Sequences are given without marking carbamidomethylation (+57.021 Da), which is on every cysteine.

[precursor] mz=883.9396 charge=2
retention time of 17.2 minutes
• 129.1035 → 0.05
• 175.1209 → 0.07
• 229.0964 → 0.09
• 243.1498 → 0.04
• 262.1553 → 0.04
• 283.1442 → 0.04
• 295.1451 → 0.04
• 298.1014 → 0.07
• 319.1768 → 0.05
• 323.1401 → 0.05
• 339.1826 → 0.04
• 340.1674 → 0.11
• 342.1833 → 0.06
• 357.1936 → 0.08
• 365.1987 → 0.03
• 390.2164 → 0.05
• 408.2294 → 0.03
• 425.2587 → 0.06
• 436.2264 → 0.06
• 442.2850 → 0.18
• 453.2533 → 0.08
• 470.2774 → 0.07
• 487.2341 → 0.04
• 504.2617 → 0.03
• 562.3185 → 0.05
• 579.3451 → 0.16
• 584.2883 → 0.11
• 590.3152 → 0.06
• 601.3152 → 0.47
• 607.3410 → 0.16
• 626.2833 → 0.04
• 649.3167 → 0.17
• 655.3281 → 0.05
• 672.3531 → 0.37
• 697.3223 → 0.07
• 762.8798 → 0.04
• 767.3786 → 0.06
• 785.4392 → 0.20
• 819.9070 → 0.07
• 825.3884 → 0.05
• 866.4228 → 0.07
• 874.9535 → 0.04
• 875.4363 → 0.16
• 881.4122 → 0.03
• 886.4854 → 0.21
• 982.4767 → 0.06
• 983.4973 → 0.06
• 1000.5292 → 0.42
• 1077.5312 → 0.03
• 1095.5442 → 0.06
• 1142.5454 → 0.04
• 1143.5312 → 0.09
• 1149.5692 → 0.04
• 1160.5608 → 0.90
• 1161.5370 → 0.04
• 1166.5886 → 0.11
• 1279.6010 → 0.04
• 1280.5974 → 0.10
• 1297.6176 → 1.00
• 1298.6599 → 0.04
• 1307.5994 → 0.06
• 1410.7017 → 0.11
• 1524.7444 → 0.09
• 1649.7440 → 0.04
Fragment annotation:
mz,ion
175.1209,y1
262.1553,y2
319.1768,y3
390.2164,y4
504.2617,y5
601.3152,y6
672.3531,y7
785.4392,y8
886.4854,y9
1000.5292,y10
1160.5608,y11
1297.6176,y12
649.3167,y12 2+
1410.7017,y13
1524.7444,y14
762.8798,y14 2+
819.9070,y15 2+
243.1498,b2
357.1936,b3
470.2774,b4
607.3410,b5
767.3786,b6
881.4122,b7
982.4767,b8
1095.5442,b9
1166.5886,b10
487.2341,y5-NH3
584.2883,y6-NH3
655.3281,y7-NH3
983.4973,y10-NH3
1142.5454,y11-H2O
1143.5312,y11-NH3
1279.6010,y12-H2O
1280.5974,y12-NH3
339.1826,b3-H2O
340.1674,b3-NH3
453.2533,b4-NH3
590.3152,b5-NH3
1077.5312,b9-H2O
1149.5692,b10-NH3
442.2850,a4
579.3451,a5
874.9535,prec-H2O 2+
875.4363,prec-NH3 2+
229.0964,int. NN
283.1442,int. APN
298.1014,int. HC
342.1833,int. NNI
365.1987,int. NIH
Proposed peptide: KNNIHCNTIAPNAGSR
Reliability: 99%
Modified residues: only the fixed ones
Explained intensity: 90%
Bond coverage: 15 of 15
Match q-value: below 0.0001
Protein's organism: Mus musculus
Observed mass: 1765.865 Da
Order not shown by the fragments: none

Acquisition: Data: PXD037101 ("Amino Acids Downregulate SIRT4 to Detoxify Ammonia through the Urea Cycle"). The analysed material came from Mus musculus. Experimental condition: material: liver; extract: carbamyl-lysine peptide immunoenrichment. For digestion, trypsin was used. MS2 spectra: HCD, acquired on Orbitrap Fusion Lumos.